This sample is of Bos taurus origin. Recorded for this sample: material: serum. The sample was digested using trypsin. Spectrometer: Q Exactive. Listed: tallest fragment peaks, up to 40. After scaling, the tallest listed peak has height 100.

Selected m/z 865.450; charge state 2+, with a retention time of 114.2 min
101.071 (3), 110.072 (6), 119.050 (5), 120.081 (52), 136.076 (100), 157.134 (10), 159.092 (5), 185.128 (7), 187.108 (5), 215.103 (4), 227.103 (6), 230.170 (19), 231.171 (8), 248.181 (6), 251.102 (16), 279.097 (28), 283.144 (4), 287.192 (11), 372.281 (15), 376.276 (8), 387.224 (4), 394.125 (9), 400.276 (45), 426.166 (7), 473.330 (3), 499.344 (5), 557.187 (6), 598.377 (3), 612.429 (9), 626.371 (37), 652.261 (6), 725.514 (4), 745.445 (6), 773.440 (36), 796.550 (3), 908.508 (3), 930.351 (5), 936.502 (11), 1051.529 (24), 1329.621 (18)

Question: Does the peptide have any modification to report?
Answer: Yes, the peptide is modified: a TMT 6/10/11-plex tag on the N-terminus.

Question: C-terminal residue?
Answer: V, valine.

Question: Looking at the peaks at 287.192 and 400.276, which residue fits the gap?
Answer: The gap comes to 113.084. The residue that fits is leucine or isoleucine (L/I), residue mass 113.084.

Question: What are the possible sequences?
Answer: (+229.16)-GIPEFYDYDVALV
Probability: 0.99

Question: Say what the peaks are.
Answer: 231.171 is y2+, 287.192 is b1+, 400.276 is b2+, 626.371 is b4+, 773.440 is b5+, 936.502 is b6+, 1051.529 is b7+, 1329.621 is b9+, 372.281 is a2+, 598.377 is a4+, 745.445 is a5+, 908.508 is a6+, 157.134 is int AL-CO, 185.128 is int AL, 187.108 is int DV-CO, 215.103 is int DV, 227.103 is int PE, 251.102 is int YD-CO, 279.097 is int YD, 394.125 is int DYD, 426.166 is int FYD, 557.187 is int YDYD, 652.261 is int PEFYD, 120.081 is imm. F, 136.076 is imm. Y, 230.170 is intact tag

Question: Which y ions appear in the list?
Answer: y2.

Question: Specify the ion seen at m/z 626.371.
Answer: The identity of the m/z 626.371 peak is b4+: the first 4 residues (GIPE), charge 1+.